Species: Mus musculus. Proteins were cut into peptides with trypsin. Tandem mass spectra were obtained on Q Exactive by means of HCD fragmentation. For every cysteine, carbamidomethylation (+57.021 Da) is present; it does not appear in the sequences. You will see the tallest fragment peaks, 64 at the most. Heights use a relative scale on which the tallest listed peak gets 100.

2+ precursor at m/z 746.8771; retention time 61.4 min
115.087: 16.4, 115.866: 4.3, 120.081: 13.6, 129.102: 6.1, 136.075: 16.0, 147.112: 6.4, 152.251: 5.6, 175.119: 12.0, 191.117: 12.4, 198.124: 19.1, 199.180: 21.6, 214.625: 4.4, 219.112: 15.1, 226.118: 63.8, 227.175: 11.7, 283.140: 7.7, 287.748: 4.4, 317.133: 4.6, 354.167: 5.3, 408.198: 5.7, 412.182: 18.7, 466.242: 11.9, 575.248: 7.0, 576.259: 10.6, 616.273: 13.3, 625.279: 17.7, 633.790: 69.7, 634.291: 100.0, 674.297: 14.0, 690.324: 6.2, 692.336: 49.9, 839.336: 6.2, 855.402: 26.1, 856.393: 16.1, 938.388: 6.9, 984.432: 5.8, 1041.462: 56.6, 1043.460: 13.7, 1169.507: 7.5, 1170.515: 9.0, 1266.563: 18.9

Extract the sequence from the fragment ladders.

At charge 2+, a precursor m/z of 746.8771 gives a neutral mass of 1491.740 Da.

y series, reading in from the C-terminus, initial value water plus a proton (19.018):
y1 175.119: +156.101 = R
y3 466.242: +291.123 = possibly Q + Y
y5 692.336: +226.094 = possibly E + P
y6 855.402: +163.066 = Y
y7 984.432: +129.030 = E
y8 1041.462: +57.030 = G
y9 1169.507: +128.045 = Q
y10 1266.563: +97.056 = P
End of the y ladder to MH+: 226.18 = a gap consistent with L/I + L/I

These steps get as far as (226.18 Da)PQGEY(226.094 Da)(291.123 Da)R, leaving the gaps open.

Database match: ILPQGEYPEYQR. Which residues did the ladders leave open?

226.18 = IL (calculated 226.168)
226.094 = PE (calculated 226.095)
291.123 = YQ (calculated 291.122)
Total: 1491.736 Da calculated, 1491.740 Da from the precursor.

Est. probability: 99%
Assignments:
175.119	y1
466.242	y3
692.336	y5
855.402	y6
984.432	y7
1041.462	y8
1169.507	y9
1266.563	y10
633.790	y10(2+)
690.324	y11(2+)
227.175	b2
576.259	y9-H2O(2+)
625.279	y10-NH3(2+)
199.180	a2
198.124	int PQ-CO
226.118	int PQ
283.140	int PQG
412.182	int PQGE
575.248	int PQGEY
136.075	immonium Y
634.291	y10(2+) M+1
1170.515	y9 M+1